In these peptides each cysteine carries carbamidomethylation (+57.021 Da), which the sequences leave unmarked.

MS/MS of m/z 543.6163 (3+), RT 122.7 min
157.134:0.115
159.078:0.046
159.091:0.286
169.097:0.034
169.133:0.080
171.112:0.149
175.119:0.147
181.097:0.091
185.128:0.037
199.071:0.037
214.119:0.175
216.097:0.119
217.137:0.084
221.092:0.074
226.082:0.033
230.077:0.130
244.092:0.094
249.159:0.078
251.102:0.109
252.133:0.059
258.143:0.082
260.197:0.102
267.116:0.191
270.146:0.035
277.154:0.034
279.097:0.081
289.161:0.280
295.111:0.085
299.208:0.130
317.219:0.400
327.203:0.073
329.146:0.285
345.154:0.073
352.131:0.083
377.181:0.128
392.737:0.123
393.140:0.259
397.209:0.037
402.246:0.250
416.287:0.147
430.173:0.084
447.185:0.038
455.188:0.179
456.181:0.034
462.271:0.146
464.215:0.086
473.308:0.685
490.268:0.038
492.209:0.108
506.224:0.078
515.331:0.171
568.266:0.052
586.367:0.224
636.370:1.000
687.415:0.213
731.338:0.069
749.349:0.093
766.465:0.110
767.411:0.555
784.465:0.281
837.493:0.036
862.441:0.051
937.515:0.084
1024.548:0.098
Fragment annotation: 171.112 [internal-GL], 214.119 [b2], 221.092 [internal-YG], 230.077 [internal-ND], 249.159 [internal-YL-CO], 251.102 [internal-DY-CO], 258.143 [internal-LSG], 260.197 [y2], 267.116 [internal-MY-CO], 277.154 [internal-YL], 279.097 [internal-DY], 295.111 [internal-MY], 299.208 [y3-H2O], 317.219 [y3], 327.203 [internal-GVGI], 329.146 [b3], 352.131 [internal-MYG], 377.181 [internal-YGVG], 393.140 [internal-NDY], 416.287 [y4], 464.215 [a4], 473.308 [y5], 492.209 [b4], 506.224 [internal-NDYL], 636.370 [y6], 731.338 [b7-H2O], 749.349 [b7], 767.411 [y7], 937.515 [y9], 1024.548 [y10]
Leading candidate: VNDYLSGLMYGVGIK
Reliability: secure
Mods: none
Monoisotopic mass: 1627.8280 Da
Precursor mass error: -0.6 ppm
Intensity explained: 60%
Organism: Ruegeria pomeroyi
Likely also present: NEWTGWAPTALLGGR (3+, m/z 543.61): 175.119 [y1], 244.092 [b2], 289.161 [y3], 402.246 [y4], 430.173 [b3], 515.331 [y5], 586.367 [y6], 687.415 [y7], 784.465 [y8]

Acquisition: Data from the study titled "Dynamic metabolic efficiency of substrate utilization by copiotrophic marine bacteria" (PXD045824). The study covers Alteromonas macleodii and Ruegeria pomeroyi DSS-3. Sample details: strain: DSS-3; material: cells; medium: acetate. Proteins were proteolysed with trypsin. Tandem mass spectra were obtained on Orbitrap Fusion.